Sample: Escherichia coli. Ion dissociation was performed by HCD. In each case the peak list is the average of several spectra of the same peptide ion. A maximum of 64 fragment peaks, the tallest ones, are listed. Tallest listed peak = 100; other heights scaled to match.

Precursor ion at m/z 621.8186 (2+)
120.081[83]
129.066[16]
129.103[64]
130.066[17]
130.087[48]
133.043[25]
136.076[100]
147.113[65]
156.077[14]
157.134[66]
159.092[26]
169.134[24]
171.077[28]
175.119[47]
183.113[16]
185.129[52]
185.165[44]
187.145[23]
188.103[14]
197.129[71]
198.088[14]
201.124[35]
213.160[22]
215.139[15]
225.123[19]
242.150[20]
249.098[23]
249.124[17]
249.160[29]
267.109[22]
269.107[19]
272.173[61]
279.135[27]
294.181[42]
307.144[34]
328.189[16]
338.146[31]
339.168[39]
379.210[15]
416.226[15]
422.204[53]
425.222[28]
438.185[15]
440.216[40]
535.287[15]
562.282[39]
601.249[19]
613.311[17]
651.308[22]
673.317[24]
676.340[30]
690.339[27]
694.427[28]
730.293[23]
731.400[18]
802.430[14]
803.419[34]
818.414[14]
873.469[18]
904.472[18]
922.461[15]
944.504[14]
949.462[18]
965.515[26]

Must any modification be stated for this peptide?
Yes. To be listed: cyclisation to pyroglutamate on Q1.

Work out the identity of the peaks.
147.113  y1 +K
294.181  y2 +F
425.222  y3 +M
562.282  y4 +H
690.339  y5 +Q
803.419  y6 +L
904.472  y7 +T
225.123  b2 +Q(-17.03)I
339.168  b3 +N
440.216  b4 +T
818.414  b7 +LQH
949.462  b8 +M
129.103  y1-18
130.087  y1-17
673.317  y5-17
422.204  b4-18
535.287  b5-18
197.129  a2
613.311  precursor-17^2
379.210  LQH internal
120.081  immonium F

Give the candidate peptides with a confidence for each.
Q(-17.03)INTLQHMFK [firm, 99%]

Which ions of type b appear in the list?
b2, b3, b4, b7 and b8.